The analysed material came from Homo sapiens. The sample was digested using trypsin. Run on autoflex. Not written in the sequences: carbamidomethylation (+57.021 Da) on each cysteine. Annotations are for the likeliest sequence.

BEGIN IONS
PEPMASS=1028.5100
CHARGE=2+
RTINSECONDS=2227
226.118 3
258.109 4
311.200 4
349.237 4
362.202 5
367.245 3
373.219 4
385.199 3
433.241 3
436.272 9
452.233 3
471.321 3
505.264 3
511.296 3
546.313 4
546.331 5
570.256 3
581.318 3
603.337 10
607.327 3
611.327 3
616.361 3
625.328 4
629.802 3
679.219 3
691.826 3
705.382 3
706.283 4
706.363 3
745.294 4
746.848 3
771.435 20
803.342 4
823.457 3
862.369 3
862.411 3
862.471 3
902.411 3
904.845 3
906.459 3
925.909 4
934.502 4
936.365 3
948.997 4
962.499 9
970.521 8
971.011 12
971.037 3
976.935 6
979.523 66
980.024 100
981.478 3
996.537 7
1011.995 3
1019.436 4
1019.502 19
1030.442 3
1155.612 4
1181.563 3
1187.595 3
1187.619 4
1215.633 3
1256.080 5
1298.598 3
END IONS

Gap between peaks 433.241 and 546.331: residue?
gap=113.090; residue=leucine or isoleucine (L/I); residue mass=113.084

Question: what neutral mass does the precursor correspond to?
Neutral mass: 2055.005 Da; formula: (m/z − 1.00728) × 2.

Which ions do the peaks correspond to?
y4: 362.202
y5: 433.241
y6: 546.331
y7: 603.337
y9: 771.435
y11: 996.537
b3: 367.245
b7: 803.342
b8: 902.411
b13++: 691.826
b3-H2O: 349.237
b4-H3PO4: 436.272
b10-H3PO4: 962.499
b11-H2O++: 570.256
b12-H3PO4: 1187.619
b15-H2O++: 746.848
b20-H3PO4++: 906.459
prec-H3PO4++: 979.523
prec-H2O++: 1019.502
PQ internal: 226.118
prec-H3PO4++ 13C: 980.024

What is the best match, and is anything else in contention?
RPLS(+79.97)GPDVGTPQPAGLASGAK
Probability correct: 85%
Alternative assignments: RPLSGPDVGT(+79.97)PQPAGLASGAK - 15%
Too few site-determining ions to place the modification firmly.

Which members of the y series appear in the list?
y4, y5, y6, y7, y9 and y11.

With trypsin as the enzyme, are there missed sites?
No.

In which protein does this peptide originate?
Serine/threonine-protein kinase PAK 4 (PAK4, O96013), residues 178 to 198.

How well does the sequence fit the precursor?
Computed m/z 1028.5148, giving -4.7 ppm error.